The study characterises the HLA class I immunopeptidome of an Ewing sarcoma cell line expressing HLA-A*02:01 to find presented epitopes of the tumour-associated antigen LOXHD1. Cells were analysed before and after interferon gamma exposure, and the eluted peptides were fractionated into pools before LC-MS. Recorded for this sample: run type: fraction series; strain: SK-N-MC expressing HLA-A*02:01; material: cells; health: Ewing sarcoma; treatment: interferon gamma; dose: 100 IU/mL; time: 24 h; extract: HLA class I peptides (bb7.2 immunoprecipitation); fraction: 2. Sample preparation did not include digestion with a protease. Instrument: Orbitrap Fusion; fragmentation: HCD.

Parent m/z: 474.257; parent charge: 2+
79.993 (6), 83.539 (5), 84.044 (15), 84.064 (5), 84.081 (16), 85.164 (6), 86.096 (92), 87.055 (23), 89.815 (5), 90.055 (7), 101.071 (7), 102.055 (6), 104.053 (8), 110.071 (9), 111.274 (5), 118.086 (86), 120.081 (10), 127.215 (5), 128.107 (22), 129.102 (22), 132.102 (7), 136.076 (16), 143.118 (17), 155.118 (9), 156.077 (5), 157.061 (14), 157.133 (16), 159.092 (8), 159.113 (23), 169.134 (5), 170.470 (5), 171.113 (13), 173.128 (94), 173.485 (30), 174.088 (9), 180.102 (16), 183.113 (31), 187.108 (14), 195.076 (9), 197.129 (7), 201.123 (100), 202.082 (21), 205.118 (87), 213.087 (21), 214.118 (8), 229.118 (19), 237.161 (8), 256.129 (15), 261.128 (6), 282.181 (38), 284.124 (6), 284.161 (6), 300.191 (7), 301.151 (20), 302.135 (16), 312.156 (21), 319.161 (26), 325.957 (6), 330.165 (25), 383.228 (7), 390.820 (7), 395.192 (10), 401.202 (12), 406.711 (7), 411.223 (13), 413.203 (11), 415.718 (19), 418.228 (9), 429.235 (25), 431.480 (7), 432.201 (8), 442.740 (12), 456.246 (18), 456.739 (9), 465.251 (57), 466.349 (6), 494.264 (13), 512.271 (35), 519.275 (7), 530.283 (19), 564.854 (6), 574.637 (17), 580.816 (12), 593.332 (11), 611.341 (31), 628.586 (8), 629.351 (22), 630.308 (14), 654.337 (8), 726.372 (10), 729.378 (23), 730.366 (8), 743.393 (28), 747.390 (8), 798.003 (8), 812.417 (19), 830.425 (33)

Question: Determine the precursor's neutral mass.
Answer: The calculation (m/z − 1.00728) × 2 returns 946.499 Da.

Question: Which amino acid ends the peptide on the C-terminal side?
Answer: Valine, symbol V.

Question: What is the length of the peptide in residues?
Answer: 9 residues long.

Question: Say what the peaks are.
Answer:
118.086 y1
205.118 y2
319.161 y3
418.228 y4
519.275 y5
747.390 y7
201.123 b2
300.191 b3
429.235 b4
530.283 b5
629.351 b6
743.393 b7
830.425 b8
187.108 y2-H2O
301.151 y3-H2O
302.135 y3-NH3
401.202 y4-NH3
630.308 y6-H2O
729.378 y7-H2O
730.366 y7-NH3
183.113 b2-H2O
282.181 b3-H2O
411.223 b4-H2O
512.271 b5-H2O
611.341 b6-H2O
726.372 b7-NH3
812.417 b8-H2O
173.128 a2
465.251 p-H2O²⁺
174.088 int(NS-CO)
202.082 int(NS)
214.118 int(VN)
229.118 int(VE)
312.156 int(TVE-H2O)
330.165 int(TVE)
84.044 imm(E-H2O)
87.055 imm(N)
102.055 imm(E)

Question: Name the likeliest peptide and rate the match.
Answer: VTVETVNSV
Conf.: confident, 99%

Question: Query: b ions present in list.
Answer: b2, b3, b4, b5, b6, b7 and b8.

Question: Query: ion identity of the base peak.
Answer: You are looking at b2 at m/z 201.123, which corresponds to the first 2 residues (VT), charge 1+.

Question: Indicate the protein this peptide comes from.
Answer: Cyclin-D-binding Myb-like transcription factor 1 (DMTF1, Q9Y222), residues 11 to 19.